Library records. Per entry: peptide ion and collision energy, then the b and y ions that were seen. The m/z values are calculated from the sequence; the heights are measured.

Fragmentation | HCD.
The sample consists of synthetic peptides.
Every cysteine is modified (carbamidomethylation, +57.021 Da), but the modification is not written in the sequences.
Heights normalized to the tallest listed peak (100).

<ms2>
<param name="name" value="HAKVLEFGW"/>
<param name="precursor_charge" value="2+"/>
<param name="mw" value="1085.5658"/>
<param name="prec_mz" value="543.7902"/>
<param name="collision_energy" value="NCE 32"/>
<ions>
<p MZ="205.0972" RelativeIntensity="100" assignment="y1"/>
<p MZ="209.1033" RelativeIntensity="35" assignment="b2"/>
<p MZ="262.1186" RelativeIntensity="86" assignment="y2"/>
<p MZ="275.1790" RelativeIntensity="2" assignment="b5²⁺"/>
<p MZ="337.1983" RelativeIntensity="10" assignment="b3"/>
<p MZ="339.7003" RelativeIntensity="6" assignment="b6²⁺"/>
<p MZ="409.1870" RelativeIntensity="15" assignment="y3"/>
<p MZ="413.2345" RelativeIntensity="18" assignment="b7²⁺"/>
<p MZ="436.2667" RelativeIntensity="16" assignment="b4"/>
<p MZ="441.7452" RelativeIntensity="12" assignment="b8²⁺"/>
<p MZ="538.2296" RelativeIntensity="1" assignment="y4"/>
<p MZ="549.3508" RelativeIntensity="19" assignment="b5"/>
<p MZ="678.3933" RelativeIntensity="37" assignment="b6"/>
<p MZ="825.4617" RelativeIntensity="27" assignment="b7"/>
<p MZ="878.4771" RelativeIntensity="9" assignment="y7"/>
<p MZ="882.4832" RelativeIntensity="47" assignment="b8"/>
<p MZ="949.5142" RelativeIntensity="11" assignment="y8"/>
</ions>
</ms2>

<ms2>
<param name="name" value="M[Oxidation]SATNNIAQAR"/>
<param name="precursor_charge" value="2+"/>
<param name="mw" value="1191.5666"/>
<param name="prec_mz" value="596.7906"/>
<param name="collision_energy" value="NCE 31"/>
<ions>
<p MZ="175.1190" RelativeIntensity="13" assignment="y1"/>
<p MZ="235.0747" RelativeIntensity="74" assignment="b2"/>
<p MZ="246.1561" RelativeIntensity="23" assignment="y2"/>
<p MZ="306.1118" RelativeIntensity="35" assignment="b3"/>
<p MZ="374.2146" RelativeIntensity="25" assignment="y3"/>
<p MZ="393.7145" RelativeIntensity="1" assignment="y7²⁺"/>
<p MZ="407.1595" RelativeIntensity="8" assignment="b4"/>
<p MZ="444.2383" RelativeIntensity="2" assignment="y8²⁺"/>
<p MZ="445.2518" RelativeIntensity="95" assignment="y4"/>
<p MZ="479.7569" RelativeIntensity="1" assignment="y9²⁺"/>
<p MZ="521.2025" RelativeIntensity="2" assignment="b5"/>
<p MZ="558.3358" RelativeIntensity="34" assignment="y5"/>
<p MZ="635.2454" RelativeIntensity="3" assignment="b6"/>
<p MZ="672.3787" RelativeIntensity="38" assignment="y6"/>
<p MZ="748.3294" RelativeIntensity="4" assignment="b7"/>
<p MZ="786.4217" RelativeIntensity="58" assignment="y7"/>
<p MZ="819.3665" RelativeIntensity="1" assignment="b8"/>
<p MZ="887.4694" RelativeIntensity="100" assignment="y8"/>
<p MZ="947.4251" RelativeIntensity="1" assignment="b9"/>
<p MZ="958.5065" RelativeIntensity="51" assignment="y9"/>
<p MZ="1018.4622" RelativeIntensity="1" assignment="b10"/>
<p MZ="1045.5385" RelativeIntensity="22" assignment="y10"/>
</ions>
</ms2>

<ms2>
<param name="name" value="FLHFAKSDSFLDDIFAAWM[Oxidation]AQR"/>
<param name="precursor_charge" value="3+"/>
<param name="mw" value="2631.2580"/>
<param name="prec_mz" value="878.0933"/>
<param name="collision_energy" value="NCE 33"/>
<ions>
<p MZ="175.1190" RelativeIntensity="17" assignment="y1"/>
<p MZ="261.1598" RelativeIntensity="8" assignment="b2"/>
<p MZ="303.1775" RelativeIntensity="7" assignment="y2"/>
<p MZ="354.1683" RelativeIntensity="3" assignment="y5²⁺"/>
<p MZ="374.2146" RelativeIntensity="16" assignment="y3"/>
<p MZ="398.2187" RelativeIntensity="42" assignment="b3"/>
<p MZ="498.7396" RelativeIntensity="7" assignment="y8²⁺"/>
<p MZ="517.2587" RelativeIntensity="6" assignment="b9²⁺"/>
<p MZ="521.2501" RelativeIntensity="21" assignment="y4"/>
<p MZ="545.2871" RelativeIntensity="10" assignment="b4"/>
<p MZ="590.7929" RelativeIntensity="15" assignment="b10²⁺"/>
<p MZ="616.3242" RelativeIntensity="19" assignment="b5"/>
<p MZ="647.3350" RelativeIntensity="11" assignment="b11²⁺"/>
<p MZ="704.8484" RelativeIntensity="17" assignment="b12²⁺"/>
<p MZ="707.3293" RelativeIntensity="35" assignment="y5"/>
<p MZ="726.8506" RelativeIntensity="4" assignment="y12²⁺"/>
<p MZ="744.4191" RelativeIntensity="5" assignment="b6"/>
<p MZ="762.3619" RelativeIntensity="100" assignment="b13²⁺"/>
<p MZ="778.3665" RelativeIntensity="54" assignment="y6"/>
<p MZ="818.9039" RelativeIntensity="12" assignment="b14²⁺"/>
<p MZ="849.4036" RelativeIntensity="60" assignment="y7"/>
<p MZ="946.4781" RelativeIntensity="7" assignment="b8"/>
<p MZ="996.4720" RelativeIntensity="80" assignment="y8"/>
<p MZ="1033.5101" RelativeIntensity="7" assignment="b9"/>
<p MZ="1109.5560" RelativeIntensity="10" assignment="y9"/>
<p MZ="1180.5786" RelativeIntensity="10" assignment="b10"/>
<p MZ="1293.6626" RelativeIntensity="8" assignment="b11"/>
<p MZ="1339.6100" RelativeIntensity="13" assignment="y11"/>
<p MZ="1523.7166" RelativeIntensity="14" assignment="b13"/>
</ions>
</ms2>